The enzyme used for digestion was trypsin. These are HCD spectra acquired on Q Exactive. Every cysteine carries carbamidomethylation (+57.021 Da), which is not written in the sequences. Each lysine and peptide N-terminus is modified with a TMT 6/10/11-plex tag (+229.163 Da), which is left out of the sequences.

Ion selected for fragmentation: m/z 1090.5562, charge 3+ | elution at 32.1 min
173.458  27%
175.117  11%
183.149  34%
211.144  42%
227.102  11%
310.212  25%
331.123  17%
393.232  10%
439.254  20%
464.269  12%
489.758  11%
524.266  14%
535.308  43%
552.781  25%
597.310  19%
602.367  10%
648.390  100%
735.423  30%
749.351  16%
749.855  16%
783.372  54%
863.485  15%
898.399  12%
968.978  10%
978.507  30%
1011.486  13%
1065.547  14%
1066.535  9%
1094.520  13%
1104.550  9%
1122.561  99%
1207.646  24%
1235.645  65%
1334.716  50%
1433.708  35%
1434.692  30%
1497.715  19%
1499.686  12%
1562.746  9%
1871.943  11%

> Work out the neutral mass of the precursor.
Evaluating 3 × (m/z − 1.00728) gives 3268.647 Da.

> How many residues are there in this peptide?
It has 28 residues.

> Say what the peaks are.
175.12 is y1 +R, 597.31 is y5, 783.37 is y7 +GE, 898.40 is y8 +D, 1011.49 is y9 +L, 1497.72 is y13, 749.35 is y13++, 393.23 is b1 +Y, 464.27 is b2 +A, 535.31 is b3 +A, 648.39 is b4 +I, 735.42 is b5 +S, 863.49 is b6 +Q, 978.51 is b7 +D, 1065.55 is b8 +S, 1122.56 is b9 +G, 1235.65 is b10 +L, 1334.72 is b11 +V, 1094.52 is y10-CH4SO, 1433.71 is y13-CH4SO, 1562.75 is y14-CH4SO, 1871.94 is y17-CH4SO, 1104.55 is b9-H2O, 1207.65 is a10, 183.15 is int. PI-CO, 211.14 is int. PI, 227.10 is int. EP, 310.21 is int. LVP, 331.12 is int. SQD, 439.25 is int. PIVE, 749.86 is y13++ M+1

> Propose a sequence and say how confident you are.
YAAISQDSGLVPIVEPEIM(ox)LDGEHGIDR
Conf.: confident
Alternatives: -